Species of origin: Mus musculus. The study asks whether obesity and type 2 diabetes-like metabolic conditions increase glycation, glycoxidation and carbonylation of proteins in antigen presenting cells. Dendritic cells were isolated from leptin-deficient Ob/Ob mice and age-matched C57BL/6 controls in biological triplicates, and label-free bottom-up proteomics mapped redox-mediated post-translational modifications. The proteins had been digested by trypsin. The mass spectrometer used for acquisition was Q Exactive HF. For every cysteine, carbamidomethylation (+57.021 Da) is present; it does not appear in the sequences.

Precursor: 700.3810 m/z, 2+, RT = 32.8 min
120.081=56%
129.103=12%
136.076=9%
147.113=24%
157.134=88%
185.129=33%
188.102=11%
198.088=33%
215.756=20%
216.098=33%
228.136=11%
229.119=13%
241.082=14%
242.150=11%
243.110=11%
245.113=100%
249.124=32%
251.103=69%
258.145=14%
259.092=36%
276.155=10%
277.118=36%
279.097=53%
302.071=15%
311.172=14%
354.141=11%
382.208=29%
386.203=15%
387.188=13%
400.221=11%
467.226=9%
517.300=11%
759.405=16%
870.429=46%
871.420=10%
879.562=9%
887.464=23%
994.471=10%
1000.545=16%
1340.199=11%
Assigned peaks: y1-H2O at 129.103, y1 at 147.113, a2 at 157.134, b2 at 185.129, y2-H2O at 258.145, y2 at 276.155, b4-H2O at 382.208, y3-H2O at 386.203, y3-NH3 at 387.188, b4 at 400.221, y4 at 517.300, y6 at 759.405, y7-NH3 at 870.429, y7 at 887.464, y8 at 1000.545
Proposed sequence: ALNTIQNQLQEK, confident
Modified residues: none; Formula: C59H102N18O21; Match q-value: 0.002; Observed mass: 1398.747 Da; Peptide ends: one end was not made by the enzyme; Residues the ladder does not order: A1-L2, N3-T4, N7-Q8, L9-Q10